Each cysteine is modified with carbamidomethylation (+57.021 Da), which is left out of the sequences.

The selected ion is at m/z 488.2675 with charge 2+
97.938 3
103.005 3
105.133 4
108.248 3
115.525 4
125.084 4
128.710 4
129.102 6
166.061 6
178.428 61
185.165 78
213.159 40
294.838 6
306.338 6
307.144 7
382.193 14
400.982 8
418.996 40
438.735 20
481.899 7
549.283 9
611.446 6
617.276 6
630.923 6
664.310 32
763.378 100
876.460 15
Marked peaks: [(307.144, "y2 +CK"), (549.283, "y4 +NK"), (664.310, "y5 +D"), (763.378, "y6 +V"), (382.193, "y6²⁺"), (876.460, "y7 +L"), (438.735, "y7²⁺"), (213.159, "b2 +VL"), (129.102, "y1-H2O"), (185.165, "a2")]
Call: VLVDNKCK [firm]
PTMs: only the fixed ones
Elemental formula: C41H74N12O13S
Bonds covered: 5 of 7
Protein match: Immunoglobulin J chain (JCHAIN, P01591)
Measured neutral mass: 974.520 Da
Termini: one end was not made by the enzyme
Order not shown by the fragments: N5-K6, C7-K8

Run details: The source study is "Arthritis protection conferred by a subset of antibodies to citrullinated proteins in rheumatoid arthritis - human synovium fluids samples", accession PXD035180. Source species: Homo sapiens. The sample: material: synovial fluid, immunoprecipitated; clinical group: rheumatoid arthritis. For digestion, trypsin was used. Spectra were acquired by HCD fragmentation; the instrument was Orbitrap Fusion Lumos.